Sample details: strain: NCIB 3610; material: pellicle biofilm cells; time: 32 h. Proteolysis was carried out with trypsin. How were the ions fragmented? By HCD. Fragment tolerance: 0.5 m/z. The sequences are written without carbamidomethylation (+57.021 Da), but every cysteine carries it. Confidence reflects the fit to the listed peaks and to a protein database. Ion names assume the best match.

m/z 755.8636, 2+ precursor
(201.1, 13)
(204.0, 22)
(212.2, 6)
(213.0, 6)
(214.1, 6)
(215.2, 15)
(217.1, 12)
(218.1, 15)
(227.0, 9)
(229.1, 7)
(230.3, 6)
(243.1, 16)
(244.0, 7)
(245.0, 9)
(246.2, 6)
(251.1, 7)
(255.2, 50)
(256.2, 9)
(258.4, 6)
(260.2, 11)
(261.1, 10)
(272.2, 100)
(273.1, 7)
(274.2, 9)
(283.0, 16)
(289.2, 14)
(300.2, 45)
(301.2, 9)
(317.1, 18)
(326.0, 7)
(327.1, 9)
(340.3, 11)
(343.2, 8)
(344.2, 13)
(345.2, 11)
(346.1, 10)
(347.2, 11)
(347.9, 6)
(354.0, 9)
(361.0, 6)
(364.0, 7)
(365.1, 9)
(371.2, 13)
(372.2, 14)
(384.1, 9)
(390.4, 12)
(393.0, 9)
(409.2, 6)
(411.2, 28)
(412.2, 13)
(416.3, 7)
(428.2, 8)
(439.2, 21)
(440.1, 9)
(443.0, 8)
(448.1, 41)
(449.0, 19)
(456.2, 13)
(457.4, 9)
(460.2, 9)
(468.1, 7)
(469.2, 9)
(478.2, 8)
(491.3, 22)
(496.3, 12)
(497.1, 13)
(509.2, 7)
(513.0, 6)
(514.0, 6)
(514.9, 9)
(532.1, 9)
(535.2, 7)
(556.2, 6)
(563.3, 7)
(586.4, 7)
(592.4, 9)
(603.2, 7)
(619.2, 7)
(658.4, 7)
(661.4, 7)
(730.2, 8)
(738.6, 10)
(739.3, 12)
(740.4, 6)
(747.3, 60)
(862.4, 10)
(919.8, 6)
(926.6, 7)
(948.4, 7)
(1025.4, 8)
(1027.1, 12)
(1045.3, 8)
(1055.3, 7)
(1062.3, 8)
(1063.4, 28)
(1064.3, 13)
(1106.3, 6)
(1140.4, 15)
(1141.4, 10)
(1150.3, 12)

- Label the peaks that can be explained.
  y2-17 201.1; y2 218.1; a2 272.2; y3 289.2; b2 300.2; a3 343.2; b3 371.2; y4-18 372.2; b4-18 468.1; y5 491.3; y6 619.2; y7 747.3; y8 862.4; y9 1025.4; y10 1140.4; y10 iso1 1141.4

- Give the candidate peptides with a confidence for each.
  WLADYDQQTTAAK
P(correct): 99%
Other contenders: none found

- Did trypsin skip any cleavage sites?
  None.

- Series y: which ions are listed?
  y2, y3, y5, y6, y7, y8, y9 and y10.